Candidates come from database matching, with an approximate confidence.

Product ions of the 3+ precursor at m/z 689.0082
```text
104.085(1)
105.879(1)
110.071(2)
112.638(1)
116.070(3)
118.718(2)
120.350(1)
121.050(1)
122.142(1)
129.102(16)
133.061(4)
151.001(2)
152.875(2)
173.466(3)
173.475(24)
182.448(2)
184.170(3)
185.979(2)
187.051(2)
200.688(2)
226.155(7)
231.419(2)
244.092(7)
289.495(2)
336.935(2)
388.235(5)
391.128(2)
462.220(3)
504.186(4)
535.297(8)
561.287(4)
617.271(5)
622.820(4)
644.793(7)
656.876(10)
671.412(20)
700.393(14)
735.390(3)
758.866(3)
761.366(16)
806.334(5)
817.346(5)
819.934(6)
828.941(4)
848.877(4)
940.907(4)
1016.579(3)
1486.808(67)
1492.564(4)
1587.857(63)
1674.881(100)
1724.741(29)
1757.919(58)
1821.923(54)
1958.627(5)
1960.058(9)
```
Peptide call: DQM(ox)STSSVQALAERKNRQ [fairly high]
Modified residues: oxidation on M3
Elemental formula: C81H141N29O32S
Calculated monoisotopic mass: 2064.0018 Da
Error: +0.5 ppm
Explained intensity: 61%
Bonds covered: 6 of 17
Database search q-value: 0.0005
Measured neutral mass: 2064.003 Da
Ions assigned:
656.876 y11²⁺
700.393 y12²⁺
1486.808 y13
1587.857 y14
1674.881 y15
1821.923 y16
244.092 b2
391.128 b3
735.390 y13-NH3²⁺
828.941 y15-H2O²⁺
1757.919 y16-CH4SO

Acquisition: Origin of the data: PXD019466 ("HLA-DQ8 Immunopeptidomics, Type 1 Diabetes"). Sampled organism(s): Homo sapiens. Experimental condition: material: B lymphoblastoid cells (EBV-transformed), HLA-DQ8 immunopurified peptides; extract: anti-HLA-DQ immunoaffinity, acid elution. The samples were not digested with a protease. MS instrument: Orbitrap Fusion.